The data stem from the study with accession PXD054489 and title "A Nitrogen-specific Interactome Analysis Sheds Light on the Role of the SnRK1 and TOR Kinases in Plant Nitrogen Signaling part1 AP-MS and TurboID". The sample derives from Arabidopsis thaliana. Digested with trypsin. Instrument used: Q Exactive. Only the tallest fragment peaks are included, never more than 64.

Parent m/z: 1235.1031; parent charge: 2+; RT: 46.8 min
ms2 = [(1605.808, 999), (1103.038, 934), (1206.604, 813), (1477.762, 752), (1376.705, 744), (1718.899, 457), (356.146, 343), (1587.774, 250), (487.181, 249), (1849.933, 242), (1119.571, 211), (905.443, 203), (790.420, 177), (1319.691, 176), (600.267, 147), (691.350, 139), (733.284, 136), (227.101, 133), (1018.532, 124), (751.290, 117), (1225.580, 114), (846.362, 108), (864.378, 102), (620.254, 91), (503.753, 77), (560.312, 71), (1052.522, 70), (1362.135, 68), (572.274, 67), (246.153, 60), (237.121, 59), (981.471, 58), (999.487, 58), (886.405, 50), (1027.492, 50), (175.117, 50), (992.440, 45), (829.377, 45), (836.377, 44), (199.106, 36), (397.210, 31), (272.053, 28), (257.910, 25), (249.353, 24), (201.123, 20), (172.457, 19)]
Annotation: 175.117 y1 +R, 246.153 y2 +A, 560.312 y5 +NSI, 691.350 y6 +M, 790.420 y7 +V, 905.443 y8 +D, 1018.532 y9 +I, 1119.571 y10 +T, 1206.604 y11 +S, 1319.691 y12 +I, 1376.705 y13 +G, 1477.762 y14 +T, 1605.808 y15 +Q, 1718.899 y16 +I, 1849.933 y17 +M, 1103.038 y20(2+) +PEE, 620.254 b5, 751.290 b6 +M, 864.378 b7 +I, 992.440 b8 +Q, 981.471 y18-17(2+), 733.284 b6-18, 846.362 b7-18, 237.121 a2, 836.377 a7, 199.106 int. PE-28, 201.123 int. IS, 227.101 int. PE, 487.181 int. PEEM, 600.267 int. PEEMI
First choice: TYPEEMIQTGISTIDVMNSIAR - near certain, 99%
Molecular formula: C105H173N27O37S2
Error: -0.4 ppm
Matched intensity: 85%
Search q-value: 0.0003
Measured neutral mass: 2468.192 Da
Order not fixed by the main ion series: T1-Y2, P3-E5, N18-I20